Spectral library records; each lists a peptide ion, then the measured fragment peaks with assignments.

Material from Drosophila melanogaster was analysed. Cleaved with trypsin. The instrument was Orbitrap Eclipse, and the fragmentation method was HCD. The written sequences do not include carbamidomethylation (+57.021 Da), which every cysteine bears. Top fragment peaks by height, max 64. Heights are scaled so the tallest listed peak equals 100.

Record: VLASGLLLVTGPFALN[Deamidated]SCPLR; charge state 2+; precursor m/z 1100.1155
(175.119, 4) [y1] (185.164, 4) [a2] (213.160, 8) [b2] (227.175, 4) [int LL] (258.145, 7) [int SGL] (284.197, 7) [b3]
(301.188, 3) (329.182, 7) [int LASG] (339.202, 3) (353.218, 5) [b4-H2O] (368.229, 3) [y3-NH3] (371.229, 9) [b4]
(383.229, 3) (385.256, 8) [y3] (397.245, 3) (397.281, 4) [int GLLL] (410.240, 3) [b5-H2O] (414.271, 7)
(424.256, 3) (428.250, 10) [b5] (439.292, 3) (442.266, 17) (452.287, 6) (466.302, 4)
(470.297, 7) (484.313, 9) (496.312, 8) (510.328, 5) (513.339, 8) [a6] (523.324, 8) [b6-H2O]
(527.356, 4) (537.339, 5) (541.334, 23) [b6] (555.350, 15) (565.371, 4) (583.381, 8)
(609.397, 7) (626.423, 7) [a7] (632.318, 16) [y5] (636.408, 9) [b7-H2O] (654.418, 24) [b7] (668.434, 5)
(747.345, 7) [y6] (749.491, 5) [b8-H2O] (753.486, 5) (767.502, 12) [b8] (860.428, 6) [y7] (866.570, 3) [b9]
(931.468, 4) [y8] (1174.603, 3) (1175.587, 40) [y10] (1215.584, 3) [y11-NH3] (1231.623, 5) (1232.610, 74) [y11]
(1315.646, 3) [y12-H2O] (1316.644, 3) [y12-H2O M+1] (1332.670, 5) (1333.657, 100) [y12] (1431.739, 3) (1432.726, 65) [y13]
(1545.811, 46) [y14] (1658.895, 23) [y15] (1771.979, 3) [y16] (1828.995, 3) [y17]
Probability correct: 0.99

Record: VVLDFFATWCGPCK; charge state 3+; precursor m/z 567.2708
(143.118, 22) (147.112, 49) [y1] (159.091, 94) [W immonium] (161.080, 14) (169.133, 14) (171.149, 70) [a2]
(173.128, 21) (175.119, 39) (177.112, 23) (181.616, 17) (183.112, 14) (185.165, 17)
(187.144, 26) (191.081, 15) (197.128, 26) (199.144, 42) [b2] (199.180, 13) (201.123, 20)
(207.113, 16) (212.103, 19) (215.139, 16) (217.136, 15) (226.119, 19) (227.175, 13)
(228.134, 13) (229.118, 24) (235.108, 17) (242.149, 14) (260.197, 20) (263.102, 14)
(263.139, 17) (303.214, 20) (315.112, 13) [int CGP] (323.171, 31) (357.224, 38) (376.187, 14) [int LDF]
(404.196, 41) [y3] (410.171, 17) [int DFF] (427.255, 14) [b4] (461.217, 75) [y4] (476.297, 57) (481.206, 13) [y8-H2O++]
(498.301, 17) (499.286, 34) (500.212, 23) (504.292, 100) (516.313, 18) (576.292, 13)
(587.412, 22) (621.247, 94) [y5] (629.398, 41) (630.287, 26) (750.472, 19) (769.965, 14)
(772.410, 29) (807.326, 57) [y6] (837.497, 17) (842.836, 15) (908.374, 48) [y7] (949.055, 13)
(949.555, 17) (961.400, 24) [y8-H2O] (979.413, 24) [y8] (1108.468, 18) [y9-H2O]
Probability correct: 0.99